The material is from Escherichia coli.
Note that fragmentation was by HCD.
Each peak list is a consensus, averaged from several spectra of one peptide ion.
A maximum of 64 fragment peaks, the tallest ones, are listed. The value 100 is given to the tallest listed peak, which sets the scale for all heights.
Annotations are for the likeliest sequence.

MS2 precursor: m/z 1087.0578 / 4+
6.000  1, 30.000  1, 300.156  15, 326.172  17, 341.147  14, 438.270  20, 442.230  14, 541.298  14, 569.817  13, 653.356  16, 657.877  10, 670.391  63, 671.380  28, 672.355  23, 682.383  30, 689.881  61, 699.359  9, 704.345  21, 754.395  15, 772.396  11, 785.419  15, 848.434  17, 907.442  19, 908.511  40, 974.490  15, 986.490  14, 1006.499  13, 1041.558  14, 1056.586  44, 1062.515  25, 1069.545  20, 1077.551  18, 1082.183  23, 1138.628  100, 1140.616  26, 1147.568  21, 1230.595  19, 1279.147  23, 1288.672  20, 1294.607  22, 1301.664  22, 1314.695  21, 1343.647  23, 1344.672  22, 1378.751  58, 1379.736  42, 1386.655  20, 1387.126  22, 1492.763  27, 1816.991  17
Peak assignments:
| m/z | ion |
|---|---|
| 672.36 | y6 |
| 785.42 | y7 +L |
| 1056.59 | y10 +SAI |
| 1378.75 | y13 +PPQ |
| 689.88 | y13(2+) |
| 1492.76 | y14 +N |
| 908.51 | y17(2+) +PII |
| 1301.66 | y38(3+) |
| 1344.67 | y39(3+) +E |
| 772.40 | b7 |
| 1147.57 | b11 |
| 657.88 | y13-CH4SO(2+) |
| 653.36 | b6-H2O |
| 754.40 | b7-H2O |
| 1230.60 | b12-H2O |
| 438.27 | PIIN internal |
| 1379.74 | y13+i |
Match: LTVEDLTGGNFTITN[Deamidated]GGVFGSLM[Oxidation]STPIINPPQSAILGM[Oxidation]HAIK
ID confidence: 0.85
Not ruled out: something unlisted 0.15
PTMs: deamidation on N15, oxidation on M23 and oxidation on M38 | Chemical formula: C192H310N48O62S2 | Calculated monoisotopic mass: 4344.2022 Da | Backbone bonds with an ion: 10 of 41 | Protein: Dihydrolipoyllysine-residue succinyltransferase component of 2-oxoglutarate dehydrogenase complex (sucB, P0AFG6) | Residues the ladder does not order: L1-V3, D5-T7, G8-F11, T12-T25, P26-I28, P30-Q32, S33-I35, G37-K42